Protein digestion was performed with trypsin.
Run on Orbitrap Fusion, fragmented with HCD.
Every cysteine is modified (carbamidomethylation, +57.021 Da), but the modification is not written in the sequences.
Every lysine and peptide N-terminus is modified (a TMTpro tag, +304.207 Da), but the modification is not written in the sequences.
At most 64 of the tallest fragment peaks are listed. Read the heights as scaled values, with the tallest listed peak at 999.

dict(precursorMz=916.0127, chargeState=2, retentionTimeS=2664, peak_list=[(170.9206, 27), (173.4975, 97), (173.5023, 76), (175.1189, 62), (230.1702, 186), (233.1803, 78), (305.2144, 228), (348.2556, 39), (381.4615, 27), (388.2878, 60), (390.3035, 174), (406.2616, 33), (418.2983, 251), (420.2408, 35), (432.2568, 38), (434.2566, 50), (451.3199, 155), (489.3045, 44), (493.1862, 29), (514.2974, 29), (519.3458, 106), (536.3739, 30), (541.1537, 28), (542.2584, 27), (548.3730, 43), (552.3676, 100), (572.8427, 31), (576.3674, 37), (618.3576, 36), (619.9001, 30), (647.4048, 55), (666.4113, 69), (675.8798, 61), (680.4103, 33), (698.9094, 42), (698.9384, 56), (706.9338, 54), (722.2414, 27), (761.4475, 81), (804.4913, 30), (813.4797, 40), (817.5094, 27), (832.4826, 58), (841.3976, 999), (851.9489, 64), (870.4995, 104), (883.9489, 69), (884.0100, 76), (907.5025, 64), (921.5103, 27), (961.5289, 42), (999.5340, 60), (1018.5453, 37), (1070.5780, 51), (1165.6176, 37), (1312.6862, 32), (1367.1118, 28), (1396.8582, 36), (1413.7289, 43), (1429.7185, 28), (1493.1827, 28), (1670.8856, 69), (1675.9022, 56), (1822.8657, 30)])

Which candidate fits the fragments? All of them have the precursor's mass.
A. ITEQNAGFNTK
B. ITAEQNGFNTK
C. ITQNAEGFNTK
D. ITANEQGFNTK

C, namely ITQNAEGFNTK. The number of matched b and y ions is 12 for A, 12 for B, 17 for C and 12 for D.

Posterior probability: 99%
Ions assigned:
- y1, 451.32
- y2, 552.37
- y3, 666.41
- y4, 813.48
- y5, 870.50
- y6, 999.53
- y7, 1070.58
- y9, 1312.69
- y10, 1413.73
- b1, 418.30
- b2, 519.35
- b3, 647.40
- b4, 761.45
- b5, 832.48
- b6, 961.53
- b7, 1018.55
- b8, 1165.62
- a1, 390.30
- a5, 804.49
- p-NH3^2+, 907.50
- whole tag, 305.21